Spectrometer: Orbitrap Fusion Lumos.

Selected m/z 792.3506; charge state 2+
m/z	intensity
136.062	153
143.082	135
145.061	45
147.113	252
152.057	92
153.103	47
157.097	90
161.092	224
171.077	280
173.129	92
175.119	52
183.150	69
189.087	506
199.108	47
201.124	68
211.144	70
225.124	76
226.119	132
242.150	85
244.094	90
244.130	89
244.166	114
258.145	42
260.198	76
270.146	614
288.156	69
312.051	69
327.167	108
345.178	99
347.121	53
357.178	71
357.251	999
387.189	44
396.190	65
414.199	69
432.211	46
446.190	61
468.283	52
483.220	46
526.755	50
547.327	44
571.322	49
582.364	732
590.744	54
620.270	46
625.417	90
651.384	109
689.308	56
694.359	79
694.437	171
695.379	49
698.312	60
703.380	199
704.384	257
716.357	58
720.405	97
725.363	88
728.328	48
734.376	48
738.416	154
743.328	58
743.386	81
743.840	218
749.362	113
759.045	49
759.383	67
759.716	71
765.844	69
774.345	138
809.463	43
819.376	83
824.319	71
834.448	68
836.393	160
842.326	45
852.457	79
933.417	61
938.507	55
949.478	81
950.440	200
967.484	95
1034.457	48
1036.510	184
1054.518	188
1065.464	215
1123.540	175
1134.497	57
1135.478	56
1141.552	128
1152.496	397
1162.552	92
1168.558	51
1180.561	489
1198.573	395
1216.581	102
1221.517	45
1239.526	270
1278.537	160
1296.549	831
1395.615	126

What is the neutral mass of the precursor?
1582.687 Da, calculated as (m/z − 1.00728) × 2.

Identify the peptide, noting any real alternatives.
STVGSSDNSS(+79.97)PQPLK (confidence 0.98)

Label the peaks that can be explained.
357.251 y3
1296.549 y12
582.364 y5
270.146 b3-H2O
189.087 b2
1152.496 y10
1198.573 y12-H3PO4
171.077 b2-H2O
1239.526 y11
147.113 y1
161.092 a2
1065.464 y9
950.440 y8
1054.518 y10-H3PO4
836.393 y7
1278.537 y12-H2O
738.416 y7-H3PO4
226.119 internal PQ
1141.552 y11-H3PO4
1395.615 y13
749.362 y6
651.384 y6-H3PO4
327.167 b4-H2O
345.178 b4
967.484 y9-H3PO4
173.129 internal TV-CO
157.097 internal VG
244.130 internal VGS
852.457 y8-H3PO4
260.198 y2
211.144 internal PL
183.150 internal PL-CO
288.156 b3
414.199 b5-H2O
201.124 internal TV
933.417 y8-NH3
698.312 y13++
689.308 y13-H2O++
1135.478 y10-NH3
347.121 internal GSSD
468.283 y4-NH3
620.270 y11++
432.211 b5
1221.517 y11-H2O
145.061 internal GS
258.145 internal TVG

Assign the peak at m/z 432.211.
The identity of the m/z 432.211 peak is b5: the first 5 residues (STVGS), charge 1+.